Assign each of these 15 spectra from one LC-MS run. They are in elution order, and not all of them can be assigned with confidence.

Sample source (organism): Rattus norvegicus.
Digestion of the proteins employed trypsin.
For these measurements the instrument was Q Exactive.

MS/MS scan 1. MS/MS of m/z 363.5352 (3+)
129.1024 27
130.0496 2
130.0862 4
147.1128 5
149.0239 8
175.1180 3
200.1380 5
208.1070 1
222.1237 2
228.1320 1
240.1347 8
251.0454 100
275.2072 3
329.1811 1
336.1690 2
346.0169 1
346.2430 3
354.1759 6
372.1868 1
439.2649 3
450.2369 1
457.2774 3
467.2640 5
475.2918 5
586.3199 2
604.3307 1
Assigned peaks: 147.1128 (y1) | 275.2072 (y2) | 346.2430 (y3) | 475.2918 (y4) | 604.3307 (y5) | 372.1868 (b3) | 129.1024 (y1-H2O) | 130.0862 (y1-NH3) | 457.2774 (y4-H2O) | 586.3199 (y5-H2O) | 240.1347 (b2-H2O) | 354.1759 (b3-H2O) | 467.2640 (b4-H2O) | 329.1811 (int. EAK)
Putative peptide: EKNLEEAKK
Confidence: secure

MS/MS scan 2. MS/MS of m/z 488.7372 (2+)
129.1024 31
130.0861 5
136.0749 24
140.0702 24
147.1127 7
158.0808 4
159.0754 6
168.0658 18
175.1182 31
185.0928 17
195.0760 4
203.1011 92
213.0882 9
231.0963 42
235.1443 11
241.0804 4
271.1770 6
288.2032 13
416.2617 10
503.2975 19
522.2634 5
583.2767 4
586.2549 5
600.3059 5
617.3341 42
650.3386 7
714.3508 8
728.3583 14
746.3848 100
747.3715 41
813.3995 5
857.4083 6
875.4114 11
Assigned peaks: 175.1182 (y1) | 288.2032 (y2) | 416.2617 (y3) | 503.2975 (y4) | 617.3341 (y5) | 746.3848 (y6) | 875.4114 (y7) | 231.0963 (b2) | 271.1770 (y2-NH3) | 600.3059 (y5-NH3) | 728.3583 (y6-H2O) | 857.4083 (y7-H2O) | 213.0882 (b2-H2O) | 203.1011 (a2)
Putative peptide: TEENSQLR
Confidence: secure

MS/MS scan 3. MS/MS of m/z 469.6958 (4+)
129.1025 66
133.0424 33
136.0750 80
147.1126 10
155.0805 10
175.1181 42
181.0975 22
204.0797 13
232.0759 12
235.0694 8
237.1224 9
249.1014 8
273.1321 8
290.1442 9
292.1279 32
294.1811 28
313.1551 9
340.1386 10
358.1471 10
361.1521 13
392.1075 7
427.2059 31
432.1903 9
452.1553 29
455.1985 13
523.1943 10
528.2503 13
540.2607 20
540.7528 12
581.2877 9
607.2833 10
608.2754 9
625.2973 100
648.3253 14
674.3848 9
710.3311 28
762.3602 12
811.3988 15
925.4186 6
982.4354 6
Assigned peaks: 175.1181 (y1) | 290.1442 (y2) | 427.2059 (y3) | 528.2503 (y4) | 625.2973 (y5) | 313.1551 (y5^2+) | 762.3602 (y6) | 925.4186 (y7) | 982.4354 (y8) | 292.1279 (b2) | 452.1553 (b3) | 523.1943 (b4) | 608.2754 (y5-NH3) | 155.0805 (int. PG) | 204.0797 (int. C[Carbamidomethyl]A-CO) | 232.0759 (int. C[Carbamidomethyl]A) | 358.1471 (int. GYH) | 455.1985 (int. PGYH) | 133.0424 (imm C(cam)) | 136.0750 (imm Y)
Putative peptide: YQC[Carbamidomethyl]AC[Carbamidomethyl]NPGYHPTHDR
Confidence: secure

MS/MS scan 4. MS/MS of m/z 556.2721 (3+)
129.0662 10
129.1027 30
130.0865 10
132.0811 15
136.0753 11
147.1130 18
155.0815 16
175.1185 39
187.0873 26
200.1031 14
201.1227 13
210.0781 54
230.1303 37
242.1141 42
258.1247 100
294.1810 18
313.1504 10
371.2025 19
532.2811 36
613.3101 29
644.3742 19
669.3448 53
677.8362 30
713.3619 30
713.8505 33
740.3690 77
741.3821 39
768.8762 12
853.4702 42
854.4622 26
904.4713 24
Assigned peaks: 175.1185 (y1) | 644.3742 (y6) | 613.3101 (y11^2+) | 677.8362 (y12^2+) | 713.3619 (y13^2+) | 242.1141 (b2) | 313.1504 (b3) | 768.8762 (y14-NH3^2+)
Putative peptide: [Acetyl]-AQAEGAC[Carbamidomethyl]HRPLATSR
Confidence: probable

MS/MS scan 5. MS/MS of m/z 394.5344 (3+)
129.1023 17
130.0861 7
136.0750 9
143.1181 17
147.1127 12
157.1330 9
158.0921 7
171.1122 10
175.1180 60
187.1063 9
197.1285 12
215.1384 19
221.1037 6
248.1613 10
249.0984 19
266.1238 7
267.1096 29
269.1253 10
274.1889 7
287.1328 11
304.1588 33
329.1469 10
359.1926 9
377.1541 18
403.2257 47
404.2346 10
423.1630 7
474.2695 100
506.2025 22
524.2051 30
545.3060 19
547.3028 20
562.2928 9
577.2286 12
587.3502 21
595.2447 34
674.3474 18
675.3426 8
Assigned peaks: 175.1180 (y1) | 304.1588 (y2) | 403.2257 (y3) | 474.2695 (y4) | 587.3502 (y5) | 267.1096 (b2) | 524.2051 (b4) | 595.2447 (b5) | 158.0921 (y1-NH3) | 287.1328 (y2-NH3) | 249.0984 (b2-H2O) | 377.1541 (b3-H2O) | 506.2025 (b4-H2O) | 577.2286 (b5-H2O) | 143.1181 (int. AV-CO) | 171.1122 (int. AV) | 266.1238 (int. HQ) | 329.1469 (int. QEA)
Putative peptide: EHQEALAVER
Confidence: secure

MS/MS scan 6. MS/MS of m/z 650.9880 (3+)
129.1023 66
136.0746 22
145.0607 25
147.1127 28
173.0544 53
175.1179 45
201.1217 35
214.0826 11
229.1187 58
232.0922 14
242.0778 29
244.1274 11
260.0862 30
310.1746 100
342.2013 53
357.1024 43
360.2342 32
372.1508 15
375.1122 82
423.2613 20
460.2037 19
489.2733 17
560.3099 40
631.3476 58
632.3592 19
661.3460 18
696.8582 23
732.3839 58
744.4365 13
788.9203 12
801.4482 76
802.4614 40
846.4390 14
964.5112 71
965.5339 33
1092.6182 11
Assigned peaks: 175.1179 (y1) | 360.2342 (y3) | 489.2733 (y4) | 560.3099 (y5) | 631.3476 (y6) | 744.4365 (y7) | 801.4482 (y8) | 964.5112 (y9) | 1092.6182 (y10) | 661.3460 (y12^2+) | 696.8582 (y13^2+) | 732.3839 (y14^2+) | 788.9203 (y15^2+) | 846.4390 (y16^2+) | 173.0544 (b2) | 260.0862 (b3) | 375.1122 (b4) | 242.0778 (b3-H2O) | 357.1024 (b4-H2O) | 145.0607 (a2) | 232.0922 (a3) | 201.1217 (int. DI-CO) | 229.1187 (int. DI) | 244.1274 (int. DK) | 372.1508 (int. AAND) | 136.0746 (imm Y)
Putative peptide: DGSDIAANDKYGLAAEGKR
Confidence: secure

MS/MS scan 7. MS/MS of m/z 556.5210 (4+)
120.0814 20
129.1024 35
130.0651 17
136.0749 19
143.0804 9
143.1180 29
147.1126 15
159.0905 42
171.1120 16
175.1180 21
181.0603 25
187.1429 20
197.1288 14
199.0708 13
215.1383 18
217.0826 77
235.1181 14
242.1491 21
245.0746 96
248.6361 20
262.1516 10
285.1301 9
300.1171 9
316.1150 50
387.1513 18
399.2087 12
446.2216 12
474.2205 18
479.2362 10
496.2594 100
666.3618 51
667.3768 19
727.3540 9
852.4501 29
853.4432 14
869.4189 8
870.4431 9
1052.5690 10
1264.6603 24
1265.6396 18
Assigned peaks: 175.1180 (y1) | 262.1516 (y2) | 399.2087 (y3) | 496.2594 (y4) | 248.6361 (y4^2+) | 666.3618 (y6) | 852.4501 (y7) | 1052.5690 (y9) | 1264.6603 (y11) | 869.4189 (y16^2+) | 245.0746 (b2) | 316.1150 (b3) | 387.1513 (b4) | 479.2362 (y4-NH3) | 217.0826 (a2) | 143.0804 (int. AA) | 143.1180 (int. AV-CO) | 171.1120 (int. AV) | 235.1181 (int. HP) | 242.1491 (int. AAV) | 300.1171 (int. PDS) | 159.0905 (imm W)
Putative peptide: DEAAVAAGHHPDSLWGLPHSR
Confidence: secure

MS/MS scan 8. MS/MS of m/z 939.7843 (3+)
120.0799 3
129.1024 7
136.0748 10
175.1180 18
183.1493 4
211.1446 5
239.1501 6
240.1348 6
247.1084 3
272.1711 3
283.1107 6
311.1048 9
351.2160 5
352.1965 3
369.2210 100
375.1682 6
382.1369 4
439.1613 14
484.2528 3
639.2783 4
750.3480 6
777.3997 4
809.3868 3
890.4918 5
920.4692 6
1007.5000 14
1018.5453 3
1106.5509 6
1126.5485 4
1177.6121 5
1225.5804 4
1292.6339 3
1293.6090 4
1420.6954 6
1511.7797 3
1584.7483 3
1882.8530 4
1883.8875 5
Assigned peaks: 175.1180 (y1) | 272.1711 (y2) | 369.2210 (y3) | 484.2528 (y4) | 750.3480 (y6) | 920.4692 (y8) | 1007.5000 (y9) | 1106.5509 (y10) | 1177.6121 (y11) | 1292.6339 (y12) | 1420.6954 (y14) | 311.1048 (b2) | 439.1613 (b3) | 777.3997 (b6) | 890.4918 (b7) | 1018.5453 (b8) | 351.2160 (y3-H2O) | 352.1965 (y3-NH3) | 247.1084 (b2-CH4SO) | 375.1682 (b3-CH4SO) | 283.1107 (a2) | 183.1493 (int. PI-CO) | 211.1446 (int. PI) | 382.1369 (int. HED) | 136.0748 (imm Y)
Putative peptide: M[Oxidation]YQKPIIQSEYGADAVSGLHEDPPR
Confidence: secure

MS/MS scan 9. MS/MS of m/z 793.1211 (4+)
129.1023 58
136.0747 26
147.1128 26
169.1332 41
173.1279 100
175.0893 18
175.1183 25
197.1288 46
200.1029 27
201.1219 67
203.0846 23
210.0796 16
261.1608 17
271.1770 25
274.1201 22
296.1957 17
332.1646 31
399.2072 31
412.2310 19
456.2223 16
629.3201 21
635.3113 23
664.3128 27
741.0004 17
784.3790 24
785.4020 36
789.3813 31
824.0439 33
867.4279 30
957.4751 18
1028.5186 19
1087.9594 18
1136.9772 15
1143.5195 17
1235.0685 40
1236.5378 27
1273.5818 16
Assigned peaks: 147.1128 (y1) | 412.2310 (y4) | 1273.5818 (y11) | 1235.0685 (y22^2+) | 201.1219 (b2) | 332.1646 (b3) | 129.1023 (y1-H2O) | 456.2223 (b5-H2O) | 173.1279 (a2) | 200.1029 (int. AAG) | 274.1201 (int. MAA) | 296.1957 (int. VPV) | 136.0747 (imm Y)
Putative peptide: SIMAAAGVPVVEGYHGNDQSDEC[Carbamidomethyl]LKEHAGK
Confidence: uncertain

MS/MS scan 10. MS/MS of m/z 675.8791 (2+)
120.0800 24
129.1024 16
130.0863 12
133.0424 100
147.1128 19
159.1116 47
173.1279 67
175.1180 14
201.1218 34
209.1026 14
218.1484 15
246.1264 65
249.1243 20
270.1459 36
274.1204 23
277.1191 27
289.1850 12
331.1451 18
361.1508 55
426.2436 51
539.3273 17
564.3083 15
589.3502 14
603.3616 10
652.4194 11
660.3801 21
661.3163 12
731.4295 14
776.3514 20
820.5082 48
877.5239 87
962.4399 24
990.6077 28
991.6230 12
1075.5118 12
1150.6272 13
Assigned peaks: 147.1128 (y1) | 218.1484 (y2) | 289.1850 (y3) | 426.2436 (y4) | 539.3273 (y5) | 652.4194 (y6) | 820.5082 (y8) | 877.5239 (y9) | 990.6077 (y10) | 1150.6272 (y11) | 201.1218 (b2) | 361.1508 (b3) | 129.1024 (y1-H2O) | 130.0863 (y1-NH3) | 173.1279 (a2) | 209.1026 (int. HA) | 246.1264 (int. LC[Carbamidomethyl]-CO) | 274.1204 (int. LC[Carbamidomethyl]) | 603.3616 (int. PALIHA) | 133.0424 (imm C(cam))
Putative peptide: SLC[Carbamidomethyl]LGPALIHAAK
Confidence: secure

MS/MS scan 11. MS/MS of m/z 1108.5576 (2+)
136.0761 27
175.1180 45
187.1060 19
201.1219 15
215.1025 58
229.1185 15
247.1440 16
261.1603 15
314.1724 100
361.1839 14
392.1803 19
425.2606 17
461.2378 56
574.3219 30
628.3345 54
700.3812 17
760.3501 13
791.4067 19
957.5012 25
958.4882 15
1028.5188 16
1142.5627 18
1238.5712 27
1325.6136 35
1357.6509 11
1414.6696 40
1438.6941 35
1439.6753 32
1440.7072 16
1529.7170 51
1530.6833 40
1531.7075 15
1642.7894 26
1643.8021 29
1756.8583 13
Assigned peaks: 175.1180 (y1) | 425.2606 (y3) | 700.3812 (y5) | 957.5012 (y8) | 1028.5188 (y9) | 1142.5627 (y10) | 1357.6509 (y12) | 1414.6696 (y13) | 1529.7170 (y14) | 1642.7894 (y15) | 215.1025 (b2) | 314.1724 (b3) | 461.2378 (b4) | 574.3219 (b5) | 187.1060 (a2) | 201.1219 (int. ID-CO) | 229.1185 (int. ID) | 247.1440 (int. VF) | 261.1603 (int. FL) | 1643.8021 (y15 iso1)
Putative peptide: DVVFLIDGSQNAGAEFQHIR
Confidence: secure

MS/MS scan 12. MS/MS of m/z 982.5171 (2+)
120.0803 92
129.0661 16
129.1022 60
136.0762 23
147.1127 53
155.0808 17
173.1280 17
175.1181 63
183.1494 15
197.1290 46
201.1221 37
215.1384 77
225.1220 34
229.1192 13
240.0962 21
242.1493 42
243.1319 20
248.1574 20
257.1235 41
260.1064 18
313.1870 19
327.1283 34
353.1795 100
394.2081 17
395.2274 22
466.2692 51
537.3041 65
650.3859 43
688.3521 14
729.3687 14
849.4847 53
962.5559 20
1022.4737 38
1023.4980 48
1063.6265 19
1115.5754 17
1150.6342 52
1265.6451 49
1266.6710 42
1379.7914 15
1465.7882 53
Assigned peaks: 147.1127 (y1) | 248.1574 (y2) | 395.2274 (y3) | 466.2692 (y4) | 537.3041 (y5) | 650.3859 (y6) | 849.4847 (y8) | 962.5559 (y9) | 1063.6265 (y10) | 1150.6342 (y11) | 1465.7882 (y14) | 243.1319 (b2) | 1115.5754 (b10) | 129.1022 (y1-H2O) | 225.1220 (b2-H2O) | 353.1795 (b3-H2O) | 215.1384 (a2) | 173.1280 (int. SL-CO) | 201.1221 (int. SL) | 229.1192 (int. LD) | 242.1493 (int. LQ) | 257.1235 (int. QQ) | 313.1870 (int. LAQ) | 120.0803 (imm F)
Putative peptide: ELQQSLDSTLAQLAAFTK
Confidence: secure

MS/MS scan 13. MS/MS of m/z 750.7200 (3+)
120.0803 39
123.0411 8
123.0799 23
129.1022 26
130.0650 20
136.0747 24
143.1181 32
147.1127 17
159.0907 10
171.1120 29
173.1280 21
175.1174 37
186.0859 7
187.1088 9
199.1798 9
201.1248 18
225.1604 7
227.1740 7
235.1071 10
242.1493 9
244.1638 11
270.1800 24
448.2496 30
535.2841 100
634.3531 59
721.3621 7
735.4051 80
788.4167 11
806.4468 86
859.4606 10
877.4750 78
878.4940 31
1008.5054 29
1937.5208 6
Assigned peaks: 175.1174 (y1) | 448.2496 (y4) | 535.2841 (y5) | 634.3531 (y6) | 735.4051 (y7) | 806.4468 (y8) | 877.4750 (y9) | 1008.5054 (y10) | 171.1120 (b2) | 270.1800 (b3) | 788.4167 (y8-H2O) | 859.4606 (y9-H2O) | 143.1181 (a2) | 173.1280 (int. TV-CO) | 186.0859 (int. NA) | 187.1088 (int. VS) | 201.1248 (int. TV) | 242.1493 (int. LQ)
Putative peptide: GLVSTLQNATEQMAATVSSSVR
Confidence: probable

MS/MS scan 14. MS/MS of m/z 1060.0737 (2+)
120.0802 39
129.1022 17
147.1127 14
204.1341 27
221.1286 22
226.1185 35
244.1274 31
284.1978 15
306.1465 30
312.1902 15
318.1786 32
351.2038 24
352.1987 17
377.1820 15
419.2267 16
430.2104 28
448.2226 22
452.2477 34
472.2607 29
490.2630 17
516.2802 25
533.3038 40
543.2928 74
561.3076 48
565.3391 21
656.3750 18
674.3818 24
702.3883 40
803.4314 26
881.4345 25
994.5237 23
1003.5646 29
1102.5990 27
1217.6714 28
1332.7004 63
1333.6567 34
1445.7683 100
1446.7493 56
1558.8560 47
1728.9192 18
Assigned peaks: 147.1127 (y1) | 204.1341 (y2) | 351.2038 (y3) | 452.2477 (y4) | 565.3391 (y5) | 702.3883 (y6) | 803.4314 (y7) | 1003.5646 (y9) | 1217.6714 (y11) | 1332.7004 (y12) | 1445.7683 (y13) | 1558.8560 (y14) | 1728.9192 (y16) | 244.1274 (b3) | 448.2226 (b5) | 561.3076 (b6) | 674.3818 (b7) | 129.1022 (y1-H2O) | 226.1185 (b3-H2O) | 430.2104 (b5-H2O) | 543.2928 (b6-H2O) | 656.3750 (b7-H2O) | 284.1978 (int. GLI) | 306.1465 (int. TFG) | 352.1987 (int. LTH) | 377.1820 (int. ATFG) | 419.2267 (int. TFGL) | 120.0802 (imm F)
Putative peptide: AATFGLILDDVSLTHLTFGK
Confidence: secure

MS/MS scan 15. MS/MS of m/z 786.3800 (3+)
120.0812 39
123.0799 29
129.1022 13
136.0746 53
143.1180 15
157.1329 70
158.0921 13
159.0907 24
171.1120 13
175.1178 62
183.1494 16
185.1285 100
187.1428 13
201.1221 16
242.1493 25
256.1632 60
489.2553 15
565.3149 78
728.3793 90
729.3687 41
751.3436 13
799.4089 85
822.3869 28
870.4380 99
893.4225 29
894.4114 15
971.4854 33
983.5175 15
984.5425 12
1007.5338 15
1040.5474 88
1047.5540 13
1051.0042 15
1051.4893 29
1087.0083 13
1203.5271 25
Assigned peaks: 1051.4893 (y19^2+) | 1087.0083 (y20^2+) | 185.1285 (b2) | 256.1632 (b3) | 728.3793 (b8) | 129.1022 (y1-H2O) | 893.4225 (y16-H2O^2+) | 157.1329 (a2) | 120.0812 (imm F)
Putative peptide: IAALNASSTIEDDHEGSFKSHK
Confidence: uncertain